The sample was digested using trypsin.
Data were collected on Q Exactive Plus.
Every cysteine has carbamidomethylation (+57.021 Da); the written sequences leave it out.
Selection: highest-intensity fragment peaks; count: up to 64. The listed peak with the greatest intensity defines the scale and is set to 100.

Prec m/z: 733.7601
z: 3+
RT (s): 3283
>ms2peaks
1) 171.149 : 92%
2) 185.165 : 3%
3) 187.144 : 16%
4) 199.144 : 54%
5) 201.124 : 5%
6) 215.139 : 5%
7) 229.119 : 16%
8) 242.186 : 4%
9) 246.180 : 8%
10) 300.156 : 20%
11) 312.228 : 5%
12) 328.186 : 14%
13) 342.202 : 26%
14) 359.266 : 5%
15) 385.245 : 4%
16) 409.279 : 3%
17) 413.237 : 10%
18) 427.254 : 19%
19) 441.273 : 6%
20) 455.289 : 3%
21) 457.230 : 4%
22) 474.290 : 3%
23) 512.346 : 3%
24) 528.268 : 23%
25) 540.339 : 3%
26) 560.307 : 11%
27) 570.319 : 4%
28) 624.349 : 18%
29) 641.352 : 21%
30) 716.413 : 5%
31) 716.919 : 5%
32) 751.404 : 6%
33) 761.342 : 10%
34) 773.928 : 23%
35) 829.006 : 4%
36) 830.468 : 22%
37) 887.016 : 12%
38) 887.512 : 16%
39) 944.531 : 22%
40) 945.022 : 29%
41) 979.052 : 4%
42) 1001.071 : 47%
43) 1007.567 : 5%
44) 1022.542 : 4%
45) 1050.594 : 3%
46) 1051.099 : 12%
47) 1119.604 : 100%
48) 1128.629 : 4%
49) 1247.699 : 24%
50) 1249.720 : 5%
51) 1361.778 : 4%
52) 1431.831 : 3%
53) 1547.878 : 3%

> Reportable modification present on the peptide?
No modification to report.

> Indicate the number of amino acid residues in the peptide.
20 residues in total.

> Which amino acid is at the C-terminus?
Lysine (K).

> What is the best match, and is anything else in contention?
{"VVIDLIDAIKPGTINYDLVK": "99%"}

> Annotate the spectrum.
[(1119.60, "y10"), (171.15, "a2"), (199.14, "b2"), (1001.07, "y18++"), (342.20, "internal-IDL"), (1247.70, "y11"), (773.93, "y14++"), (830.47, "y15++"), (944.53, "y17++"), (300.16, "internal-IDA"), (427.25, "b4"), (624.35, "y11++"), (229.12, "internal-ID"), (887.51, "y16++ iso1"), (187.14, "internal-TI-CO"), (328.19, "internal-VID"), (887.02, "y16++"), (560.31, "y10++"), (413.24, "internal-LIDA"), (246.18, "y2"), (751.40, "y6"), (441.27, "internal-VIDL"), (716.92, "y13++ iso1"), (359.27, "y3"), (312.23, "b3"), (215.14, "internal-TI"), (201.12, "internal-ID-CO"), (716.41, "y13++"), (457.23, "internal-DLID"), (1022.54, "y9"), (242.19, "internal-IK"), (1050.59, "y19++"), (1431.83, "y13"), (474.29, "y4"), (512.35, "a5"), (540.34, "b5"), (455.29, "internal-IDLI")]

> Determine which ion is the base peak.
m/z: 1119.604 | Ion: y10 | Description: the last 10 residues (PGTINYDLVK), charge 1+

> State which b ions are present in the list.
b2, b3, b4 and b5.

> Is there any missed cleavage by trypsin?
Count: 0.

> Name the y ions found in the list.
y2, y3, y4, y6, y9, y10, y11, y13, y14, y15, y16, y17, y18 and y19.